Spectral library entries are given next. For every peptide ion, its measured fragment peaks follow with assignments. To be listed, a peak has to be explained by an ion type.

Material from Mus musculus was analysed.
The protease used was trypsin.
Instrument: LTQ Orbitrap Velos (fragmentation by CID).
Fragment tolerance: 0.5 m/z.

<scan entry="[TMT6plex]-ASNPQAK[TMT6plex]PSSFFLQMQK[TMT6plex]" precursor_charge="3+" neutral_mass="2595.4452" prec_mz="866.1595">
<ions>
  <p productMz="376.3" relInt="0.22" annotation="y1"/>
  <p productMz="502.3" relInt="0.25" annotation="b3"/>
  <p productMz="578.5" relInt="1.00" annotation="b7(2+)"/>
  <p productMz="635.4" relInt="0.25" annotation="y3"/>
  <p productMz="714.2" relInt="0.26" annotation="b10(2+)"/>
  <p productMz="763.4" relInt="0.28" annotation="y4"/>
  <p productMz="787.7" relInt="0.37" annotation="b11(2+)"/>
  <p productMz="876.6" relInt="0.19" annotation="y5"/>
  <p productMz="900.2" relInt="0.49" annotation="y11(2+)"/>
  <p productMz="917.8" relInt="0.37" annotation="b13(2+)"/>
  <p productMz="935.8" relInt="0.27" annotation="y12(2+)"/>
  <p productMz="981.4" relInt="0.21" annotation="b14(2+)"/>
  <p productMz="1047.3" relInt="0.22" annotation="b15(2+)"/>
  <p productMz="1048.0" relInt="0.42" annotation="y14(2+)"/>
  <p productMz="1111.4" relInt="0.36" annotation="b16(2+)"/>
  <p productMz="1148.9" relInt="0.37" annotation="y16(2+)"/>
  <p productMz="1170.6" relInt="0.19" annotation="y7"/>
  <p productMz="1441.7" relInt="0.49" annotation="y10"/>
</ions>
</scan>
Reliability: 99%